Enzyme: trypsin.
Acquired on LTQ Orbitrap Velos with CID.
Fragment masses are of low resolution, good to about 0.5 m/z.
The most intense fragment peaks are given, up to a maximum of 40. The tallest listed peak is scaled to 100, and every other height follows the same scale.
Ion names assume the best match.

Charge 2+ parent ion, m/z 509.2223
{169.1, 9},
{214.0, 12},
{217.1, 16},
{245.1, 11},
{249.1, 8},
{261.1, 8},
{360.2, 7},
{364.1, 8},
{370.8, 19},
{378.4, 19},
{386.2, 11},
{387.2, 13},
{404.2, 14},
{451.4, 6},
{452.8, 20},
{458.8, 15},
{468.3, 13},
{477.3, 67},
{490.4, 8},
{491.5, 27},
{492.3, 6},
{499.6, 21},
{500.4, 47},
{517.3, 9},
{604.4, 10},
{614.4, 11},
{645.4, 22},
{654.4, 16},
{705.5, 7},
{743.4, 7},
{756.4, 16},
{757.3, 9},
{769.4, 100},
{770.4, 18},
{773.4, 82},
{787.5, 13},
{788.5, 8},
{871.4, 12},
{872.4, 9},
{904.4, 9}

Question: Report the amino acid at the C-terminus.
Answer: Lysine, symbol K.

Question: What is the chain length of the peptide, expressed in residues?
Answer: It has 8 residues.

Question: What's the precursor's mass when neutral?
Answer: Result 1016.430 Da; calc: (m/z − 1.00728) × 2.

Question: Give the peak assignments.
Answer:
261.1 y2
360.2 y3
654.4 y5
769.4 y6
458.8 y7^2
249.1 b2
364.1 b3
871.4 b7
490.4 y4-17
500.4 parent-18^2
770.4 y6 13C

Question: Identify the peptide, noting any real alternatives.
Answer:
  TM[Oxidation]DFM[Oxidation]VNK - confident

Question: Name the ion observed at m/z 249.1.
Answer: m/z 249.1 is b2: the first 2 residues (TM), charge 1+.